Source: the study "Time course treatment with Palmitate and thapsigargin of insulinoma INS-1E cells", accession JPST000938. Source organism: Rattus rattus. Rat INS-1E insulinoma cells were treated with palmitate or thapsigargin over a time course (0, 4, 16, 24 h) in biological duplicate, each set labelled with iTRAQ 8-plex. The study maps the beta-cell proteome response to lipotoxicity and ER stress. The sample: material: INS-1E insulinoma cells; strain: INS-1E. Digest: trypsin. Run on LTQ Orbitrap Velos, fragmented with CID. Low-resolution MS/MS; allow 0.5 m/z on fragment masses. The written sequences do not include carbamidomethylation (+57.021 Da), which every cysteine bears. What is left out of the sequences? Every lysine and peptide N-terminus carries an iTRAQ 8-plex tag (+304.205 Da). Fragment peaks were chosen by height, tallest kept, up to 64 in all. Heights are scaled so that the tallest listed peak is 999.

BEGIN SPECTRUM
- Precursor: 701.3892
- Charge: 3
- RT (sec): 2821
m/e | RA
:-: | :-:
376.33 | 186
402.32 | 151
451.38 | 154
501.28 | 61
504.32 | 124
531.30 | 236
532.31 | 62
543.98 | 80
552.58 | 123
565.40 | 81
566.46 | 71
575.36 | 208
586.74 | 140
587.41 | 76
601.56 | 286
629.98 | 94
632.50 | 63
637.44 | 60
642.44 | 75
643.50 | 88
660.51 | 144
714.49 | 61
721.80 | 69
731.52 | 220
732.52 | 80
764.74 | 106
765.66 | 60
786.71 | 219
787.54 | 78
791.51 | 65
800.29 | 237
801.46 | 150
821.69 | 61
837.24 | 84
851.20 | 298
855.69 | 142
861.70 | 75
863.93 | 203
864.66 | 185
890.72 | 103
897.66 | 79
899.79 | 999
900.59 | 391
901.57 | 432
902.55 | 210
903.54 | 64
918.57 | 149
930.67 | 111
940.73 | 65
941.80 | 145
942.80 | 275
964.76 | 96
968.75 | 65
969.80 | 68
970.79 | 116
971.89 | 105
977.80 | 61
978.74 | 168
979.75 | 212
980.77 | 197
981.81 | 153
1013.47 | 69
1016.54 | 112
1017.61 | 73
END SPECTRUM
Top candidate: AQALLERDGLAEEVQR, probability 99%
Molecular formula: C82[13C]7H152N27[15N]O30 | Backbone bonds with an ion: 11 of 15 | Source protein: Alpha-internexin (Ina, P23565) | Residues: 162-177
Ions assigned: 376.33 is b1 | 402.32 is y3 | 451.38 is y8(2+) | 504.32 is b2 | 531.30 is y4 | 532.31 is y4 M+1 | 543.98 is b7(2+) | 575.36 is b3 | 586.74 is y10(2+) | 601.56 is b8(2+) | 629.98 is b9(2+) | 660.51 is y5 or a4 | 714.49 is y6-17 | 731.52 is y6 | 732.52 is y6 M+1 | 764.74 is y13(2+) | 786.71 is b12(2+) | 800.29 is y14(2+) | 851.20 is b13(2+) | 863.93 is y15(2+) | 901.57 is y8 | 902.55 is y8 M+1 | 930.67 is b6 | 964.76 is b15(2+) | 1016.54 is y9 | 1017.61 is y9 M+1